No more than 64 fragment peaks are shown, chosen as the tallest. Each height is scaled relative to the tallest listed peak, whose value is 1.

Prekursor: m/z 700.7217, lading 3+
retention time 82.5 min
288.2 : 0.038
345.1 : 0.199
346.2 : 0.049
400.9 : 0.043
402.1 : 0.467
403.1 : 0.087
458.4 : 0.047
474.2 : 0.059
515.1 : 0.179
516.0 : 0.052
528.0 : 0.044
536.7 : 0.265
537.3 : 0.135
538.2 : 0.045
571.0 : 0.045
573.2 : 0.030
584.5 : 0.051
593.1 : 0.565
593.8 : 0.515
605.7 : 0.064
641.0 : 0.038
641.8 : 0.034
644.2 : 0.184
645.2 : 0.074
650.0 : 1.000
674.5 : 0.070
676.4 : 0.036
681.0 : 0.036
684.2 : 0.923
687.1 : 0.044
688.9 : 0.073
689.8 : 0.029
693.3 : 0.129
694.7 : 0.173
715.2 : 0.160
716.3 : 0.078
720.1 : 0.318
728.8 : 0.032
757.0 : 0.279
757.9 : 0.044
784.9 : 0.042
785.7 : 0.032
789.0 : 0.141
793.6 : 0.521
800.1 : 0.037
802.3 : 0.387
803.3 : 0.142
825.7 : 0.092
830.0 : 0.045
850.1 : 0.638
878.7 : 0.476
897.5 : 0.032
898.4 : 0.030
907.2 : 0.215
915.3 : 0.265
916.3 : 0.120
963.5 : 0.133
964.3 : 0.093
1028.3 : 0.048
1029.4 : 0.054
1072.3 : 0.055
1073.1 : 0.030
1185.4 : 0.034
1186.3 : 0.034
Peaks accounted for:
288.2 → y(2)
345.1 → y(3)
402.1 → y(4)
515.1 → y(5)
644.2 → y(6)
715.2 → y(7)
802.3 → y(8)
915.3 → y(9)
1028.3 → y(10)
573.2 → b(3)
1072.3 → b(7)
536.7 → b(7)²⁺
1185.4 → b(8)
593.1 → b(8)²⁺
650.0 → b(9)²⁺
693.3 → b(10)²⁺
728.8 → b(11)²⁺
793.6 → b(12)²⁺
850.1 → b(13)²⁺
878.7 → b(14)²⁺
907.2 → b(15)²⁺
963.5 → b(16)²⁺
720.1 → b(11)-H2O²⁺
684.2 → b(10)-H2O²⁺ or b(4)-H2O
694.7 → parent-H2O³⁺
403.1 → y(4) iso1
516.0 → y(5) iso1
645.2 → y(6) iso1
716.3 → y(7) iso1
803.3 → y(8) iso1
916.3 → y(9) iso1
1073.1 → b(7) iso1
Putative peptide: (tmt)-TLEEQNQLLSAELGGLR (0.99)
Modifications: a TMT 6/10/11-plex tag on the N-terminus
Calculated monoisotopic mass: 2099.1425 Da
Precursor mass error: +0.3 ppm
Cleavages seen: 11 of 16
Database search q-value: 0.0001
Source protein: Nestin (Nes, Q6P5H2)
Position in protein: 28-44
Taxon: Mus musculus
Measured neutral mass: 2099.143 Da
Order not fixed by the main ion series: T1-E3, E4-Q7

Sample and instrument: Organism: Mus musculus. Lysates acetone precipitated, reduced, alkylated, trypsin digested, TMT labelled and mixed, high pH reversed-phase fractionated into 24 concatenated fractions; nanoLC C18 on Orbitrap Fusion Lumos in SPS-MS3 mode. Enzyme used for proteolysis: trypsin. Fragmentation | CID. Fragment tolerance: 0.5 m/z.